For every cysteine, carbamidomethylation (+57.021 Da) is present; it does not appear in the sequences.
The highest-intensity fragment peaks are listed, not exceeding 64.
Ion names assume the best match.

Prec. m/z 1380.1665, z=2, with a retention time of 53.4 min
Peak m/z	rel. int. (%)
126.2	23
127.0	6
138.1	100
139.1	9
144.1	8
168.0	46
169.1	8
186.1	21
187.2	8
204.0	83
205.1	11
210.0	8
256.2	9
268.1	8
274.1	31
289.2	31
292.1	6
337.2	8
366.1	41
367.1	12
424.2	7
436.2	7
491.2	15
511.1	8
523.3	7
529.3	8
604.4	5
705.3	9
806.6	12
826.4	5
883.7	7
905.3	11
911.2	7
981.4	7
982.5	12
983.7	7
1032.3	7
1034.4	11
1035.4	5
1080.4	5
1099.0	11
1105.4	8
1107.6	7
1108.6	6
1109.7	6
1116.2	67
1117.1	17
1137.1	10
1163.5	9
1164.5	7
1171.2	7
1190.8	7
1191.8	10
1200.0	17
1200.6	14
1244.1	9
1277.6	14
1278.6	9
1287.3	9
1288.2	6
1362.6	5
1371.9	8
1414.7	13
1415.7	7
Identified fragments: 289.2 is y2 | 491.2 is y4 | 604.4 is y5 | 705.3 is y6 | 806.6 is y7 | 905.3 is y8 | 1034.4 is y9 | 1163.5 is y10 | 1277.6 is y11 | 1414.7 is y12 | 982.5 is y16++ | 1116.2 is y19++ | 1200.0 is y21++ | 1244.1 is y22++ | 1287.3 is y23++ | 274.1 is b3 | 529.3 is b6 | 256.2 is b3-H2O | 511.1 is b6-H2O | 1035.4 is y9 isotope | 1278.6 is y11 isotope | 1415.7 is y12 isotope
Best hit: VSSSPAPAVSWLYHNEEVTTISDNR
Certainty: 0.99
Modified residues: none; Elemental formula: C120H183N33O42; Theoretical neutral mass: 2758.3198 Da; Bonds covered: 15 of 24; Protein: Neural cell adhesion molecule 2 (NCAM2, O15394); Protein positions: 138-162; Precursor neutral mass: 2758.318 Da

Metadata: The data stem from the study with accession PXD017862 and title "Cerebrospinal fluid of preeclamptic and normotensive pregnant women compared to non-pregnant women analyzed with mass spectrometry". The biological source of the sample is Homo sapiens. The study asks whether pregnancy-related proteins in cerebrospinal fluid are associated with preeclampsia. CSF collected at spinal anesthesia from preeclamptic women, normotensive pregnant women and non-pregnant women was compared by label-free proteomics. Conditions of this sample: material: cerebrospinal fluid. Peptides were produced with trypsin as the protease. The peptide ions were fragmented by HCD; the mass spectrometer was Orbitrap Fusion Lumos. Fragments were measured at unit resolution, so match them within 0.5 m/z.